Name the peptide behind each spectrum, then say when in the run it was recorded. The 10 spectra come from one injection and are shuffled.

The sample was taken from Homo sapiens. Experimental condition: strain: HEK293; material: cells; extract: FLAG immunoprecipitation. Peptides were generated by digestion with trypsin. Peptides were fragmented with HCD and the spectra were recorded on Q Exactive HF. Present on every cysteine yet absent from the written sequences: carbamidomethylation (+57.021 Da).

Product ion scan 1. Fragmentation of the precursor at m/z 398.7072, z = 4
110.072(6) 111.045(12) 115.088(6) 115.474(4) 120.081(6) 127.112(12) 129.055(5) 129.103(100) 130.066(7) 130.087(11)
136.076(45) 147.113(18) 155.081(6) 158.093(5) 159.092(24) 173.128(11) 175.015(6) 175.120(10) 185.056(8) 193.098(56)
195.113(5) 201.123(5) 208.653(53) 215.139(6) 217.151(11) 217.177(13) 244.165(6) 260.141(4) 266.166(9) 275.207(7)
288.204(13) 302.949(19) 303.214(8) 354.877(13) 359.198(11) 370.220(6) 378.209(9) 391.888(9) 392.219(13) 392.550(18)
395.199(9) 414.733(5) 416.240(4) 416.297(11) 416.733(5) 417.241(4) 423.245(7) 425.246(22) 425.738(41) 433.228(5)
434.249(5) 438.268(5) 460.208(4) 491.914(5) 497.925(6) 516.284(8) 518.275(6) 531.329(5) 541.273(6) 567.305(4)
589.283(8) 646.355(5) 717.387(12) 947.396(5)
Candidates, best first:
* TKDDTWKADDLRK (99%)
Annotated peaks:
147.113	y1
303.214	y2
416.297	y3
208.653	y3^2
531.329	y4
266.166	y4^2
646.355	y5
717.387	y6
359.198	y6^2
423.245	y7^2
516.284	y8^2
378.209	y9^3
460.208	b4
129.103	y1-H2O
130.087	y1-NH3
414.733	y7-NH3^2
159.092	immonium W
Eluted at 34.2 min

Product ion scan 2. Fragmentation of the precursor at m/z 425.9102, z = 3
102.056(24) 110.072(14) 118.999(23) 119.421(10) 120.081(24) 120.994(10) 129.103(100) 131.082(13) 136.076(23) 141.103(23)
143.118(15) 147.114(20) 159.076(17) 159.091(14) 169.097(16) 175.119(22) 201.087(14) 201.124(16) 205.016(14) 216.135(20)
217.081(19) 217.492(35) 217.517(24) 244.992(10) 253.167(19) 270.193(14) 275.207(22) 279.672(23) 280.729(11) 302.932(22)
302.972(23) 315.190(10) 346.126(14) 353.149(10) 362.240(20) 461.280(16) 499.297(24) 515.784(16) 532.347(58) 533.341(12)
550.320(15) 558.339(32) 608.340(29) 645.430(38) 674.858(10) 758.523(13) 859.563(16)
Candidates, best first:
* ASEETLLGISKK (99%)
Annotated peaks:
147.114	y1
275.207	y2
362.240	y3
532.347	y5
645.430	y6
758.523	y7
859.563	y8
159.076	b2
129.103	y1-H2O
550.320	y10-H2O^2
131.082	a2
346.126	internal-SEE
102.056	immonium E
Eluted at 45.4 min

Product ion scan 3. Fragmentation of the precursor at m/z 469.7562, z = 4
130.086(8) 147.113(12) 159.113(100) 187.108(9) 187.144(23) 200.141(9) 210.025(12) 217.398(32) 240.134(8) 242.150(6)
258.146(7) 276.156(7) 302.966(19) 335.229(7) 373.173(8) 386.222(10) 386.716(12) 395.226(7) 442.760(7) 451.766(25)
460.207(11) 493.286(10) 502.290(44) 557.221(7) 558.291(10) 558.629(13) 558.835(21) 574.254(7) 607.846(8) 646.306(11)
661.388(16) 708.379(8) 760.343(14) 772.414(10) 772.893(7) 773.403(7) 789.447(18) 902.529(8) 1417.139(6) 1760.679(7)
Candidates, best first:
* SVKEDSNLTLQEKKEK (99%)
Annotated peaks:
147.113	y1
276.156	y2
661.388	y5
789.447	y6
395.226	y6^2
902.529	y7
451.766	y7^2
502.290	y8^2
558.835	y9^2
187.108	b2
646.306	b6
760.343	b7
130.086	y1-NH3
258.146	y2-H2O
772.414	y6-NH3
386.222	y6-H2O^2
386.716	y6-NH3^2
442.760	y7-H2O^2
493.286	y8-H2O^2
708.379	y12-NH3^2
772.893	y13-NH3^2
159.113	a2
242.150	internal-LQ
373.173	internal-KED
460.207	internal-KEDS
Eluted at 32.3 min

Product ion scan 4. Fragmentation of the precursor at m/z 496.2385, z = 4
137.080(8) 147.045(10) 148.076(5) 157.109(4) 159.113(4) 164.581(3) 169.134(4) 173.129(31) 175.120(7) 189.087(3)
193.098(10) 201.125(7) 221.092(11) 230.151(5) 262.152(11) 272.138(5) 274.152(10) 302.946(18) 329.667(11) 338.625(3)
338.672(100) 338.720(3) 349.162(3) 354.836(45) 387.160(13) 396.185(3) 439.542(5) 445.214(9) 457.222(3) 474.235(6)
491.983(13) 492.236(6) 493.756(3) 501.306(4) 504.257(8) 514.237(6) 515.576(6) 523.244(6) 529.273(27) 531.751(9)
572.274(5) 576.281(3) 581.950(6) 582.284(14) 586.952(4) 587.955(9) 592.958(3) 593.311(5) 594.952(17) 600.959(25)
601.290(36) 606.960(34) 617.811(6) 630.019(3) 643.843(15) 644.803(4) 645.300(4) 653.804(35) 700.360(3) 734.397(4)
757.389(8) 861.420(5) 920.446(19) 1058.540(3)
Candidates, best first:
* YGSIIDRDDRDERESR (99%)
Annotated peaks:
175.120	y1
262.152	y2
274.152	y4^2
338.672	y5^2
396.185	y6^2
474.235	y7^2
531.751	y8^2
354.836	y8^3
445.214	y10^3
587.955	y14^3
606.960	y15^3
221.092	b2
920.446	b8
653.804	b11^2
157.109	y1-H2O
329.667	y5-H2O^2
523.244	y8-NH3^2
644.803	b11-H2O^2
645.300	b11-NH3^2
193.098	a2
491.983	parent-NH3^4
173.129	internal-SI-CO
201.125	internal-SI
272.138	internal-DR
387.160	internal-DRD
492.236	parent-NH3^4 isotope
Eluted at 35.0 min

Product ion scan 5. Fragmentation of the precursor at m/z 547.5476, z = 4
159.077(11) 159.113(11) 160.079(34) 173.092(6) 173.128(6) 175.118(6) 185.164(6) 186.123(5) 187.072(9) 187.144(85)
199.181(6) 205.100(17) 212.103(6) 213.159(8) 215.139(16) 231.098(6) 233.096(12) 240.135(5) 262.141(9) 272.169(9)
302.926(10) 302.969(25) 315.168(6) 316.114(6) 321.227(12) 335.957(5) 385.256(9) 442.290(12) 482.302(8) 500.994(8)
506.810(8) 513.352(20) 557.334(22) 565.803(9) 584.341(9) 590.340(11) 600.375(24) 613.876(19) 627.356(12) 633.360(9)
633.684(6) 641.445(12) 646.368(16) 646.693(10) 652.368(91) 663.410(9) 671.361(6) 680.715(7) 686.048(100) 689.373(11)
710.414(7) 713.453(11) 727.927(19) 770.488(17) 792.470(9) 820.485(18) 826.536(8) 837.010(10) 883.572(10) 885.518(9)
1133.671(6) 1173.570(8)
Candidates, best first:
* MTGEEGKEVITEIEKKLPR (99%)
Annotated peaks:
175.118	y1
272.169	y2
385.256	y3
513.352	y4
641.445	y5
321.227	y5^2
770.488	y6
883.572	y7
442.290	y7^2
506.810	y8^2
557.334	y9^2
613.876	y10^2
663.410	y11^2
727.927	y12^2
820.485	y14^2
590.340	y15^3
633.360	y16^3
652.368	y17^3
686.048	y18^3
233.096	b2
205.100	a2
159.077	internal-TG
185.164	internal-VI-CO
186.123	internal-GK
187.072	internal-GE
187.144	internal-IT-CO
213.159	internal-VI
215.139	internal-IT
231.098	internal-TE
315.168	internal-EGK
316.114	internal-GEE
Eluted at 63.6 min

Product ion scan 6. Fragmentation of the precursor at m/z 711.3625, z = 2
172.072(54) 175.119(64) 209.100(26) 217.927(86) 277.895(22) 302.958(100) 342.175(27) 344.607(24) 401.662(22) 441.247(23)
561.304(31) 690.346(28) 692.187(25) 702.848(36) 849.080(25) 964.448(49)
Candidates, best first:
* GNLGVYQETRER (99%)
Annotated peaks:
175.119	y1
561.304	y4
690.346	y5
172.072	b2
342.175	b4
441.247	b5
964.448	y7-NH3
702.848	parent-NH3^2
Eluted at 37.3 min

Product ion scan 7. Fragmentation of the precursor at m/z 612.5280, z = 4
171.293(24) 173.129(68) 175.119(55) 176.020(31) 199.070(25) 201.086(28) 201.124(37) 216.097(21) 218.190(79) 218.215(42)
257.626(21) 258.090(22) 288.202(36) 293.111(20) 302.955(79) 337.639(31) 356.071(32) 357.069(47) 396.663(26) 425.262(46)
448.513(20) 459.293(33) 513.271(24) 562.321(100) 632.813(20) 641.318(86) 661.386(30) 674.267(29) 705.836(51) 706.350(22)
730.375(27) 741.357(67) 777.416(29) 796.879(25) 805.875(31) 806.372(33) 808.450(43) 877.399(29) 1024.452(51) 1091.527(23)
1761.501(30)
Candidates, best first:
* CKPCQYEAESEEQFVHHIR (99%)
Annotated peaks:
175.119	y1
288.202	y2
425.262	y3
562.321	y4
661.386	y5
808.450	y6
641.318	y10^2
705.836	y11^2
741.357	y12^2
805.875	y13^2
674.267	b5
337.639	b5^2
632.813	y10-NH3^2
796.879	y13-H2O^2
201.086	internal-EA
258.090	internal-PC
293.111	internal-YE
806.372	y13^2 isotope
Eluted at 48.6 min

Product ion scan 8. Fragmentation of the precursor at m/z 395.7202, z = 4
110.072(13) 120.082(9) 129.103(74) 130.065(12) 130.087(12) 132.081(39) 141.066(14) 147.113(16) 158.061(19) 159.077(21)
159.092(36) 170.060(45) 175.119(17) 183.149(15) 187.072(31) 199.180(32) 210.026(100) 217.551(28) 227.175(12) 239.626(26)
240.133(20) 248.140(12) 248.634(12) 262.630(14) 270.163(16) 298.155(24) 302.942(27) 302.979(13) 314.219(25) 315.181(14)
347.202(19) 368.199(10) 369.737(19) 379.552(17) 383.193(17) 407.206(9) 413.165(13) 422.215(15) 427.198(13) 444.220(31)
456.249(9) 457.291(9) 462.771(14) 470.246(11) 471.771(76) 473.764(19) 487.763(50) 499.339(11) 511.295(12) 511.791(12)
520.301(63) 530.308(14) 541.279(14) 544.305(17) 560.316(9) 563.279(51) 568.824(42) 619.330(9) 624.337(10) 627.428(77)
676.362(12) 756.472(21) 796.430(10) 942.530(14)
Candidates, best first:
* WKEPPGEEPVRKK (99%)
Annotated peaks:
147.113	y1
627.428	y5
314.219	y5^2
756.472	y6
942.530	y8
471.771	y8^2
520.301	y9^2
347.202	y9^3
568.824	y10^2
379.552	y10^3
315.181	b2
444.220	b3
541.279	b4
129.103	y1-H2O
130.087	y1-NH3
369.737	y6-H2O^2
462.771	y8-H2O^2
511.295	y9-H2O^2
511.791	y9-NH3^2
560.316	y10-NH3^2
624.337	y11-H2O^2
298.155	b2-NH3
427.198	b3-NH3
262.630	b4-NH3^2
159.077	internal-GE-CO
187.072	internal-GE
413.165	internal-PGEE
159.092	immonium W
Eluted at 32.4 min

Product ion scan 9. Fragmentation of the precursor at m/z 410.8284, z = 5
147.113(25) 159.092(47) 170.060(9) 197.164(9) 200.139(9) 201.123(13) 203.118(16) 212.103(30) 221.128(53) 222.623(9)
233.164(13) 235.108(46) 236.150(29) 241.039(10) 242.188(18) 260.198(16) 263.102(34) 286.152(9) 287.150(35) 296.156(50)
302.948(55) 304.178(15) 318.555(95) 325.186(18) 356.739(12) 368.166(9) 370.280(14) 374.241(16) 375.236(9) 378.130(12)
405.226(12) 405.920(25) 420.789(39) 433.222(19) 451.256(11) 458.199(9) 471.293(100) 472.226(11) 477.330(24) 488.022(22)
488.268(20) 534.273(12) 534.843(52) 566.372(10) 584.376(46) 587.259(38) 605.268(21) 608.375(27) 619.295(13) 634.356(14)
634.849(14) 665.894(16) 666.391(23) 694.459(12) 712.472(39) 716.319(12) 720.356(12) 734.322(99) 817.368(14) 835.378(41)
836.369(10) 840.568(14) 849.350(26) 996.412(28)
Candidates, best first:
* TFREWDFDLKKLPNIK (99%)
Annotated peaks:
147.113	y1
260.198	y2
374.241	y3
471.293	y4
236.150	y4^2
584.376	y5
712.472	y6
356.739	y6^2
840.568	y7
420.789	y7^2
477.330	y8^2
318.555	y8^3
534.843	y9^2
608.375	y10^2
405.920	y10^3
665.894	y11^2
405.226	b3
203.118	b3^2
534.273	b4
720.356	b5
835.378	b6
242.188	y2-H2O
817.368	b6-H2O
221.128	a2
212.103	internal-PN
235.108	internal-DF-CO
263.102	internal-DF
286.152	internal-RE
304.178	internal-FR
325.186	internal-LPN
370.280	internal-LKK
378.130	internal-DFD
433.222	internal-FRE
587.259	internal-REWD
159.092	immonium W
666.391	y11^2 isotope
Eluted at 64.2 min

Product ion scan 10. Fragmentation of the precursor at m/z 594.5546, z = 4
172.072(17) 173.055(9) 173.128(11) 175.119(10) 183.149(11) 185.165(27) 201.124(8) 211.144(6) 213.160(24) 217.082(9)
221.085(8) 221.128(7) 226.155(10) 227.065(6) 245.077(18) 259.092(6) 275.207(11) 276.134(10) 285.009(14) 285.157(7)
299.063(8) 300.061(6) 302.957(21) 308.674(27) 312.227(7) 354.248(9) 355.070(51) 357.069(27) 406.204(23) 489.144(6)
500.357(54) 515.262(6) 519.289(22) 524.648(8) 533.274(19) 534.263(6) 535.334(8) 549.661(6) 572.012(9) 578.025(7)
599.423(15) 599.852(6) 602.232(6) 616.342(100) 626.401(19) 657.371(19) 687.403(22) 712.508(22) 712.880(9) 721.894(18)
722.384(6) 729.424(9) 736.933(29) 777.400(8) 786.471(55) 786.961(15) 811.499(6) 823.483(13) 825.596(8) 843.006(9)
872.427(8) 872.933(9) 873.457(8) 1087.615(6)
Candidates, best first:
* VTFQGVGDEEDEDEIIVPKKK (99%)
Annotated peaks:
275.207	y2
500.357	y4
599.423	y5
712.508	y6
825.596	y7
535.334	y9^2
599.852	y10^2
657.371	y11^2
721.894	y12^2
872.427	y15^2
201.124	b2
533.274	b5
712.880	y12-H2O^2
777.400	y13-H2O^2
515.262	b5-H2O
173.128	a2
285.157	internal-QGV
354.248	internal-PKK
489.144	internal-DEED
872.933	y15^2 isotope
Eluted at 55.8 min